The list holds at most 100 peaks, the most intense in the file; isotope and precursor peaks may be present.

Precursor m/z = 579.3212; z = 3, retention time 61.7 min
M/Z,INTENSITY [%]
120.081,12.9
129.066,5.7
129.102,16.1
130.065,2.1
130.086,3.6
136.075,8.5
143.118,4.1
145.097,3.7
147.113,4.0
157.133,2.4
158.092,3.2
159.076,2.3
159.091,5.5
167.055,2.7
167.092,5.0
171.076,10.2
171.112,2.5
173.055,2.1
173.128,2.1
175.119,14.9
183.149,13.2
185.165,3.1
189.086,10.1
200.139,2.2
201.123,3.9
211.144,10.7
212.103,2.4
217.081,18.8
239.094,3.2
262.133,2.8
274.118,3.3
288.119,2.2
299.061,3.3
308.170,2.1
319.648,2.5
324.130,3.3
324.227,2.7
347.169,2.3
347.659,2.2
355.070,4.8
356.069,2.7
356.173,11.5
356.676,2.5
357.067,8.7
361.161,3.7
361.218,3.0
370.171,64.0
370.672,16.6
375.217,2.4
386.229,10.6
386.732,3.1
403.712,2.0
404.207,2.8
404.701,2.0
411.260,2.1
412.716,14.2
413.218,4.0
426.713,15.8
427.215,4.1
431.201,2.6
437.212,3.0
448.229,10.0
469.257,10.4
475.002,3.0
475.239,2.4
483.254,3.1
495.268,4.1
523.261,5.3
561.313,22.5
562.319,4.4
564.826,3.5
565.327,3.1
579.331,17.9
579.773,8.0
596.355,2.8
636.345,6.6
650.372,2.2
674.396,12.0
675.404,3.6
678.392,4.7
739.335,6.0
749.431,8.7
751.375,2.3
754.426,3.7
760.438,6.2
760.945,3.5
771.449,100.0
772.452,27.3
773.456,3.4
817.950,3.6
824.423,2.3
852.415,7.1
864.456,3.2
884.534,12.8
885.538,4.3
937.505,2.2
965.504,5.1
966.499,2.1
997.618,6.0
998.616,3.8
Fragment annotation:
158.092 y1-NH3+
159.091 Imm-W
173.128 internal LS-CO
175.119 y1+
183.149 internal LP-CO
189.086 a2+
200.139 internal AK
201.123 internal LS
211.144 internal LP
217.081 b2+
274.118 internal SW
288.119 b3+
308.170 internal H[Carbamidomethyl]L
324.130 internal EH[Carbamidomethyl]
324.227 internal LLP
370.171 b6++
370.672 b6++ iso1
386.229 y6++
386.732 y6++ iso1
411.260 internal PLLS
426.713 b7++
427.215 b7++ iso1
431.201 y3-NH3+
437.212 internal EH[Carbamidomethyl]L
448.229 y3+
483.254 b8++
523.261 internal AKEH[Carbamidomethyl]
561.313 y4+
562.319 y4+ iso1
596.355 y9++
674.396 y5+
675.404 y5+ iso1
739.335 b6+
754.426 y6-NH3+
760.438 y12++
760.945 y12++ iso1
771.449 y6+
772.452 y6+ iso1
773.456 y6+ iso2
817.950 y13++
824.423 a7+
852.415 b7+
884.534 y7+
885.538 y7+ iso1
937.505 a8+
965.504 b8+
997.618 y8+
998.616 y8+ iso1
First choice: TDAKEH[Carbamidomethyl]LLPLLSWR, favoured, 80%
Measured neutral mass: 1734.942 Da

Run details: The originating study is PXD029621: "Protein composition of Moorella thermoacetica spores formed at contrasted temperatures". The sample comes from Moorella thermoacetica ATCC 39073. The proteins underwent trypsin digestion. Spectra from Exactive Plus, fragmentation method HCD.